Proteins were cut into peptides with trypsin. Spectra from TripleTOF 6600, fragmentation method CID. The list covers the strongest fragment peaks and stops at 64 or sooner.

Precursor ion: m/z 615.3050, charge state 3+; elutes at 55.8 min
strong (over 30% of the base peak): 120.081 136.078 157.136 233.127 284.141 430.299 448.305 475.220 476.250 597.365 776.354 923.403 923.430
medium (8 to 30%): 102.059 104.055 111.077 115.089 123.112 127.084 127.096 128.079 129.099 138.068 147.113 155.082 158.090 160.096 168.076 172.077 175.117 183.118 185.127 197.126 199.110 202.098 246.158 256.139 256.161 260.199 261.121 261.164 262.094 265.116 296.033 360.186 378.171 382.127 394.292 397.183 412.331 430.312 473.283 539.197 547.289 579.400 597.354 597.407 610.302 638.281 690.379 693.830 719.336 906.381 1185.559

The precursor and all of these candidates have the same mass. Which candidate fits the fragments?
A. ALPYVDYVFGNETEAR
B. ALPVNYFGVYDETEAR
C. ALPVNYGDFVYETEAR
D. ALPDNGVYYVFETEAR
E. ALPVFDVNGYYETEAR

Chosen: A (ALPYVDYVFGNETEAR). Count the b and y ions that match: 8 for A, 4 for B, 4 for C, 4 for D and 4 for E.

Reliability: very strong, 99%
Peak annotations: y1 = 175.117 | y2 = 246.158 | y4 = 476.250 | y6 = 719.336 | y7 = 776.354 | y8 = 923.430 | y10 = 1185.559 | b2 = 185.127 | y1-NH3 = 158.090 | y8-NH3 = 906.381 | a2 = 157.136 | int(YVD) = 378.171 | int(PYVD) = 475.220 | int(PYVDY) = 638.281 | imm(F) = 120.081 | imm(Y) = 136.078